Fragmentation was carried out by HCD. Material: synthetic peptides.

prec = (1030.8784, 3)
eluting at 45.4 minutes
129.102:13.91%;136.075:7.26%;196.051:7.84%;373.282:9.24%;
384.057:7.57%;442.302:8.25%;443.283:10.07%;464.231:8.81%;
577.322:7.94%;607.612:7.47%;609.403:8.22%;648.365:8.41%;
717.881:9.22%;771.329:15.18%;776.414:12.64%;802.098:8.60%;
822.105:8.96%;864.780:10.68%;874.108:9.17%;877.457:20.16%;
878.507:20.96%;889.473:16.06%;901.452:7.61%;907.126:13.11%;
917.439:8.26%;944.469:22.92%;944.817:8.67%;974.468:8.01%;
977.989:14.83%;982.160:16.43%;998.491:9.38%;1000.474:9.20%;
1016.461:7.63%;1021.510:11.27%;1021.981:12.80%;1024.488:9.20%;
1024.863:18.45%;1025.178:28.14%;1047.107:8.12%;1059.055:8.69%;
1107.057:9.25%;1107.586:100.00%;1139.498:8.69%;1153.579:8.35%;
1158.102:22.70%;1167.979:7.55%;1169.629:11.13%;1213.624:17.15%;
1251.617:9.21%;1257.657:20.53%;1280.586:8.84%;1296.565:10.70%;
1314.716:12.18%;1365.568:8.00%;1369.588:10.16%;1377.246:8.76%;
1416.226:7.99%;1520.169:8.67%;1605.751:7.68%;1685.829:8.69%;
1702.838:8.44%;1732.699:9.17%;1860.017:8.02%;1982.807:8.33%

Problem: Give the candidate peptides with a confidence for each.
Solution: MKGFLAQTPPLEFPVHQYQPGDHVLIK, probability 0.99

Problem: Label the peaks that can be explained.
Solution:
- y3, 373.282
- y5, 609.403
- y8, 878.507
- y10, 1169.629
- y12²⁺, 717.881
- y15²⁺, 889.473
- y18²⁺, 1059.055
- y19²⁺, 1107.586
- y20²⁺, 1158.102
- y22²⁺, 1257.657
- b4, 464.231
- b5, 577.322
- b6, 648.365
- b7, 776.414
- b8, 877.457
- b19²⁺, 1107.057
- b25²⁺, 1416.226
- y1-H2O, 129.102
- y21-NH3²⁺, 1213.624
- parent-H2O³⁺, 1024.863
- Y immonium, 136.075

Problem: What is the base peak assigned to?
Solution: mz=1107.586; ion=y19²⁺; description=the last 19 residues (PPLEFPVHQYQPGDHVLIK), charge 2+

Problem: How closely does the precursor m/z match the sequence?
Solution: -0.9 ppm, based on a calculated m/z of 1030.8793.

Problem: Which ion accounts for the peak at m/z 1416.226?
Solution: Identity of m/z 1416.226: b25²⁺ - the first 25 residues (MKGFLAQTPPLEFPVHQYQPGDHVL), charge 2+.

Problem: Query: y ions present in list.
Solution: y3, y5, y8, y10, y12, y15, y18, y19, y20 and y22.